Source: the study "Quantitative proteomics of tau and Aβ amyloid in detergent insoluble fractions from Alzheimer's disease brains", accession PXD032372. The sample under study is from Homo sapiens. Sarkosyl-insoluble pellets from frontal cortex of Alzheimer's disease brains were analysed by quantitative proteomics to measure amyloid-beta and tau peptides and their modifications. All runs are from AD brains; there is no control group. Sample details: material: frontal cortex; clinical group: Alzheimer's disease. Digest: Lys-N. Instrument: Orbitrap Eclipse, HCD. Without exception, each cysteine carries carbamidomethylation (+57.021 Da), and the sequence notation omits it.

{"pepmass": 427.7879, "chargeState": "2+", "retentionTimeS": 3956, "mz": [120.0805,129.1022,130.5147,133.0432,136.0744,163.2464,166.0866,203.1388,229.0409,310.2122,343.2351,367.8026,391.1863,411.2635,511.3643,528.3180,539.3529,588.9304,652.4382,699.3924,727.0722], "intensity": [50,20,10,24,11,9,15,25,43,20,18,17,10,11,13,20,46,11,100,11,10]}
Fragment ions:
mz,ion
203.1388,y2
343.2351,b3
539.3529,b5
652.4382,b6
310.2122,internal-PVL
411.2635,internal-LTPV
Match: KLTPVLLA
Match probability: 90%
Chemical formula: C41H75N9O10
Monoisotopic mass: 853.5637 Da
Precursor error: -2.9 ppm
Intensity explained: 45%
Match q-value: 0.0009
Protein: Dynactin subunit 2 (DCTN2, Q13561)
Location: 132-139
Observed mass: 853.561 Da
Order not shown by the fragments: K1-T3, P4-V5, L7-A8